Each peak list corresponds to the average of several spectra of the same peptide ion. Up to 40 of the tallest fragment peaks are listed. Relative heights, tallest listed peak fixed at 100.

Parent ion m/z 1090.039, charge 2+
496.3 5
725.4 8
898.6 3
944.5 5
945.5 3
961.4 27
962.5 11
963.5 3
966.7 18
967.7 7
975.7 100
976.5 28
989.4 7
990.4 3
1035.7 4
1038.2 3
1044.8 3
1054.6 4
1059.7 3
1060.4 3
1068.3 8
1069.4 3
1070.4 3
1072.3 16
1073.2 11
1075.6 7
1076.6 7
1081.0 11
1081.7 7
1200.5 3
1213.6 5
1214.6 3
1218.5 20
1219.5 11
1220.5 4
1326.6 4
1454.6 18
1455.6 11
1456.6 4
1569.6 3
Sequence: TKPGPEDKLHDQC(+57.02)SPWKR (confidence 90%)
Modifications: carbamidomethylation on C13
Monoisotopic mass: 2178.0640 Da
Intensity explained: 67%
Bonds covered: 6 of 17
Fragment matches:
961.4,y7
1213.6,y9
1326.6,y10
1454.6,y11
898.6,y14^2+
975.7,y16^2+
725.4,b7
966.7,b9
1218.5,b11
944.5,y7-NH3
1200.5,b11-H2O
1075.6,a10
1081.0,prec-H2O^2+
945.5,y7-NH3 isotope
962.5,y7 isotope
967.7,b9 isotope
1214.6,y9 isotope
1219.5,b11 isotope
1455.6,y11 isotope

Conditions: Organism of origin: Rattus norvegicus. Ions fragmented via CID. Fragment m/z values are accurate only to about 0.5.